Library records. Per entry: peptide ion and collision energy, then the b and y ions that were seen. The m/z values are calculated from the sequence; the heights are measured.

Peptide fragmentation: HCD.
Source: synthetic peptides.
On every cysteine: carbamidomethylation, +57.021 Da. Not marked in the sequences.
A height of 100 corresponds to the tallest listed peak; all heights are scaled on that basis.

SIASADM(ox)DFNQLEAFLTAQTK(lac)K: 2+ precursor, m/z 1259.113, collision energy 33
147.113 67 y1
201.123 61 b2
272.160 59 b3
647.372 58 y5
748.420 100 y6
861.504 57 y7
1008.572 60 y8
1208.652 48 y10
1321.736 48 y11

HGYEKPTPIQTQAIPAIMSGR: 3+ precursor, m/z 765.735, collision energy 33
175.119 11 y1
195.088 10 b2
232.140 2 y2
356.674 2 b6(2+)
358.151 3 b3
366.197 8 y7(2+)
407.198 2 b7(2+)
450.213 3 y4
455.725 3 b8(2+)
487.194 7 b4
512.267 3 b9(2+)
563.297 4 y5
576.296 4 b10(2+)
615.289 7 b5
626.820 5 b11(2+)
634.334 8 y6
690.849 8 b12(2+)
726.367 10 b13(2+)
731.387 100 y7
782.910 4 b14(2+)
813.389 6 b7
844.471 15 y8
915.508 22 y9
1023.526 5 b9
1043.567 15 y10
1079.570 4 y20(2+)
1144.614 22 y11
1151.584 4 b10
1272.673 11 y12
1482.810 3 y14
1564.812 2 b14

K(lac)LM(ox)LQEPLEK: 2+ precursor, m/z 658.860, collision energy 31
147.113 87 y1
276.155 35 y2
308.171 2 y5(2+)
314.207 100 b2
389.239 9 y3
461.243 38 b3
486.292 65 y4
502.260 17 y8(2+)
615.335 46 y5
702.385 10 b5
743.393 28 y6
831.428 14 b6
856.477 31 y7
928.481 4 b7
1003.513 39 y8
1116.597 14 y9
1170.608 8 b9

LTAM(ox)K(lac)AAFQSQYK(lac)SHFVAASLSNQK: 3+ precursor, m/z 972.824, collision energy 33
147.113 74 y1
215.139 30 b2
286.176 38 b3
389.214 62 y3
433.212 34 b4
476.246 74 y4
589.330 40 y5
676.362 56 y6
744.894 19 y13(2+)
747.400 59 y7
775.402 17 b7
818.437 92 y8
826.426 27 y14(2+)
890.455 21 y15(2+)
917.505 83 y9
933.971 84 y16(2+)
998.000 27 y17(2+)
1064.573 65 y10
1071.534 75 y18(2+)
1107.053 100 y19(2+)
1142.572 83 y20(2+)
1201.632 60 y11
1242.630 23 y21(2+)
1288.664 68 y12
1488.781 41 y13
1651.844 26 y14

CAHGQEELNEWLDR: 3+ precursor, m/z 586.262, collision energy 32
175.119 79 y1
232.075 4 b2
277.611 10 b5(2+)
290.146 35 y2
295.158 2 y4(2+)
342.132 12 b6(2+)
369.134 20 b3
403.230 94 y3
406.653 53 b7(2+)
416.701 1 y6(2+)
426.155 24 b4
463.195 10 b8(2+)
473.243 9 y7(2+)
520.217 15 b9(2+)
554.214 30 b5
584.738 7 b10(2+)
589.309 100 y4
602.286 1 y9(2+)
666.315 1 y10(2+)
683.257 44 b6
718.352 57 y5
812.299 99 b7
832.395 83 y6
925.383 30 b8
945.479 22 y7
1039.426 7 b9
1074.521 6 y8
1168.469 17 b10

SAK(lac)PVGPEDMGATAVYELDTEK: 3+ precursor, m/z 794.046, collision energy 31
147.113 62 y1
159.076 30 b2
276.155 12 y2
359.193 100 b3
377.203 34 y3
449.214 11 y7(2+)
477.232 9 b9(2+)
492.230 24 y4
555.314 18 b5
571.263 14 b11(2+)
605.314 19 y5
606.782 1 b12(2+)
612.335 7 b6
657.306 2 b13(2+)
734.357 19 y6
771.853 3 y14(2+)
823.890 2 b16(2+)
836.375 7 y15(2+)
838.430 5 b8
897.420 67 y7
953.457 11 b9
996.488 58 y8
1002.467 28 b19(2+)
1067.526 42 y9
1084.498 8 b10
1117.512 5 b21(2+)
1141.519 2 b11
1168.573 14 y10
1212.557 3 b12
1239.610 7 y11
1296.632 3 y12
1384.641 1 b14

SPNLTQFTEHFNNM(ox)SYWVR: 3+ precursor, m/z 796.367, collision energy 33
175.119 75 y1
185.092 100 b2
274.187 12 y2
299.135 31 b3
412.219 13 b4
460.267 17 y3
578.275 15 b10(2+)
623.330 19 y4
685.309 26 y10(2+)
710.362 19 y5
800.354 12 y12(2+)
971.440 48 y7
988.441 23 y15(2+)
1044.983 15 y16(2+)
1085.483 35 y8
1102.005 16 y17(2+)
1232.552 28 y9
1498.653 15 y11

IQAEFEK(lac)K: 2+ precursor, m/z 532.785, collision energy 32
147.113 17 y1
242.150 50 b2
313.187 11 b3
347.229 53 y2
376.695 1 y5(2+)
412.213 1 y6(2+)
476.271 19 y3
589.298 4 b5
623.340 23 y4
718.341 3 b6
752.383 20 y5
823.420 100 y6
951.478 16 y7

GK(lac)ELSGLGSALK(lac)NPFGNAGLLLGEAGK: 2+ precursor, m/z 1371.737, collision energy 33
147.113 8 y1
204.134 20 y2
258.145 46 b2
275.171 37 y3
387.187 51 b3
404.214 9 y4
461.235 67 y5
500.271 11 b4
574.320 46 y6
587.304 7 b5
644.325 9 b6
687.404 40 y7
757.409 10 b7
800.488 11 y8
814.430 5 b8
857.509 39 y9
901.463 4 b9
928.546 27 y10
972.500 7 b10
1042.589 14 y11
1085.584 9 b11
1099.611 33 y12
1141.623 3 b22(2+)
1246.679 10 y13
1285.700 6 b12
1343.732 100 y14
1399.743 4 b13
1457.775 35 y15
1657.891 14 y16
1770.975 7 y17
1842.012 5 y18
1929.044 3 y19
1986.065 6 y20